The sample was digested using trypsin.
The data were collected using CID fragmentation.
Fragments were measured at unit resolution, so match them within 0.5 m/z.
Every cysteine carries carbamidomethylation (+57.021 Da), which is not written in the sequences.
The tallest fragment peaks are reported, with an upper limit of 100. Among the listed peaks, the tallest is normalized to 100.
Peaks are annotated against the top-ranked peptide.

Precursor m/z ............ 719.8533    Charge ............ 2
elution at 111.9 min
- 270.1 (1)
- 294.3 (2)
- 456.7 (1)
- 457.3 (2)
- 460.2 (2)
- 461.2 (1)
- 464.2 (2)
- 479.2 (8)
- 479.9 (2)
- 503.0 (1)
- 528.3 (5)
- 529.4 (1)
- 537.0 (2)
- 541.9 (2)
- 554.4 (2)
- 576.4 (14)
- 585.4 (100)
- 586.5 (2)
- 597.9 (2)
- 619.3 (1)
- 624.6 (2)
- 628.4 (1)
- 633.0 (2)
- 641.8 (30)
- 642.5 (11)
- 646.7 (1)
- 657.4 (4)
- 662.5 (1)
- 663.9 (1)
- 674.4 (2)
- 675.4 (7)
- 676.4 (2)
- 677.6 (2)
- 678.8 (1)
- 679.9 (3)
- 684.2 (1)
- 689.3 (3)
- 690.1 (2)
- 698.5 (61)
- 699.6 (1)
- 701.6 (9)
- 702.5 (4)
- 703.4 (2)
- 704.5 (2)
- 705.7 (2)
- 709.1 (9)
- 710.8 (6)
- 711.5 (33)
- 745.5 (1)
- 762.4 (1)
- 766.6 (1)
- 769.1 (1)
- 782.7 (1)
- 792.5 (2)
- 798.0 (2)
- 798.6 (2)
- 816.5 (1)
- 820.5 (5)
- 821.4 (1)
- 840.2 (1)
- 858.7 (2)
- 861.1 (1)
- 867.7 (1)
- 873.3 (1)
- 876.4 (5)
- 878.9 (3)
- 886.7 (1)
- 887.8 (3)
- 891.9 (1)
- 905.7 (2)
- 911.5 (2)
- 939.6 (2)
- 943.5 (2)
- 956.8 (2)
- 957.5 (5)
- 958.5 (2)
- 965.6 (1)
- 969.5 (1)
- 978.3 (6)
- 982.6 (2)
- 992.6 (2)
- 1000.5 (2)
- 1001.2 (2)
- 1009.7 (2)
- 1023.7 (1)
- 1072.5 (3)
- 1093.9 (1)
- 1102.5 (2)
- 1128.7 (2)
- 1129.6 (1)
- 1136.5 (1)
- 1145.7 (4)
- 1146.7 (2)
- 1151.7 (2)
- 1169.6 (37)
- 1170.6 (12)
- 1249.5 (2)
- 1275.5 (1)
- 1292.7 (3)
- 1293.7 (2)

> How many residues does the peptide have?
Residue count: 11.

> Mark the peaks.
294.3 y2+ | 528.3 y4+ | 657.4 y5+ | 820.5 y6+ | 957.5 y7+ | 479.2 y7++ | 1072.5 y8+ | 537.0 y8++ | 1169.6 y9+ | 585.4 y9++ | 641.8 y10++ | 911.5 b7+ | 982.6 b8+ | 1145.7 b9+ | 1292.7 b10+ | 939.6 y7-H2O+ | 576.4 y9-H2O++ | 529.4 y4+ 13C | 821.4 y6+ 13C | 958.5 y7+ 13C | 1146.7 b9+ 13C | 1170.6 y9+ 13C | 1293.7 b10+ 13C

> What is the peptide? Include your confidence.
- [Carbamyl]-ILPDHYEAYFK	very likely, 85%
- something else	long shot, 15%

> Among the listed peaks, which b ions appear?
b7, b8, b9 and b10.

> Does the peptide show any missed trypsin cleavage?
Zero missed sites.

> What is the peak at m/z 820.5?
At m/z 820.5: y6+, corresponding to the last 6 residues (YEAYFK), charge 1+.

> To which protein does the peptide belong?
Alkaline phosphatase synthesis transcriptional regulatory protein PhoP (phoP, P13792), residues 146 to 156.